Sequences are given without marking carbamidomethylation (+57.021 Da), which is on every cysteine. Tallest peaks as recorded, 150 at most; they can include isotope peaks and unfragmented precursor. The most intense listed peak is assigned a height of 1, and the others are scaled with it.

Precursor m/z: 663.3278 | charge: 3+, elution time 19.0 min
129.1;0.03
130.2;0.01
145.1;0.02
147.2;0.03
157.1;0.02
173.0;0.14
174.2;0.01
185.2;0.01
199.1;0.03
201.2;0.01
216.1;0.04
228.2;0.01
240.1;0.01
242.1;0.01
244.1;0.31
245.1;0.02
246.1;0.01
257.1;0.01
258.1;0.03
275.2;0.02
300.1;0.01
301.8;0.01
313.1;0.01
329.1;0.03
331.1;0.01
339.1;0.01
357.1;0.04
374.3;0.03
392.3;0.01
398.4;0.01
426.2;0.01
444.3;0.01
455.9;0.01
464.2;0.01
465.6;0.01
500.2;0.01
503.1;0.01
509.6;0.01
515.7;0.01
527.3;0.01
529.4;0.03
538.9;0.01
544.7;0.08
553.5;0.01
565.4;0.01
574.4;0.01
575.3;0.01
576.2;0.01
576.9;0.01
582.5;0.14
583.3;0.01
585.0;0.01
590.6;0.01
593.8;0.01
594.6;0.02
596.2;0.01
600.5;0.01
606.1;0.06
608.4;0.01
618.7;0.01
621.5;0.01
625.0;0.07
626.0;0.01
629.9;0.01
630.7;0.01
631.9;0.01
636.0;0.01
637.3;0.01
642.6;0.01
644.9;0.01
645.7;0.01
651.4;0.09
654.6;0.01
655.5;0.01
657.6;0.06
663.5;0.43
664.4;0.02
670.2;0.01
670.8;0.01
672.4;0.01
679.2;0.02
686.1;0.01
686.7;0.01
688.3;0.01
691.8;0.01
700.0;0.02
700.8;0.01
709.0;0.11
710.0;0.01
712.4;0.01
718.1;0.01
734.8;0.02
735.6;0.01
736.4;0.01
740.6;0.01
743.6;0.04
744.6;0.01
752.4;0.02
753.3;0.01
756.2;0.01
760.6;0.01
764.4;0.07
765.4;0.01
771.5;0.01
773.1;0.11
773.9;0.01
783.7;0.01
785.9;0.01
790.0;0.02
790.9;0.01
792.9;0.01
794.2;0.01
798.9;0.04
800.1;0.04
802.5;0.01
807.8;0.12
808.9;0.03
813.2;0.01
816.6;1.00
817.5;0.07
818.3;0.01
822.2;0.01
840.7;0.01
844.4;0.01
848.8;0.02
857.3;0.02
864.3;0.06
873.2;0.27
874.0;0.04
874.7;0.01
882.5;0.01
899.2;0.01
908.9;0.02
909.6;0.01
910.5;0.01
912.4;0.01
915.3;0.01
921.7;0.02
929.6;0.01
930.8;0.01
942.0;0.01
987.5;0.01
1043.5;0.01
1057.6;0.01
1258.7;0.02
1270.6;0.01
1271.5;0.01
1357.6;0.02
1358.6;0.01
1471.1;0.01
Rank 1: DGAISQDDEKRQAAEVQK, probability 99%
Elemental formula: C80H134N26O33 | Theoretical neutral mass: 1986.9607 Da | Matched intensity: 57% | Bonds covered: 12 of 17 | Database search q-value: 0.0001 | Source protein: Ribosome-recycling factor (frr, A9W4H6) | Location: 147-164 | Protein's organism: Methylorubrum extorquens | Stretches of unproven order: D8-E9, K10-A14
Matched peaks:
145.1: a2
147.2: y1
173.0: b2
216.1: a3
244.1: b3
258.1: y2-NH3
275.2: y2
329.1: a4
374.3: y3
529.4: y9(2+)
544.7: y14(3+)
582.5: y15(3+)
606.1: y16(3+)
625.0: y17(3+)
651.4: y11(2+)
657.6: parent-H2O(3+)
709.0: y12(2+)
743.6: b14(2+)
773.1: y13(2+)
798.9: b15-H2O(2+)
816.6: y14(2+)
873.2: y15(2+)

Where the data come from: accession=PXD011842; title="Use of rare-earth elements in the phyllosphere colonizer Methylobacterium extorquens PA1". This sample is of Methylorubrum extorquens PA1 origin. Experimental condition: strain: PA1; material: bacterial cells; setting: in planta (Arabidopsis thaliana phyllosphere). Protein cleavage by trypsin. Instrument used: Orbitrap Fusion. Fragmentation used: HCD. MS2 resolution: low (0.5 m/z tolerance).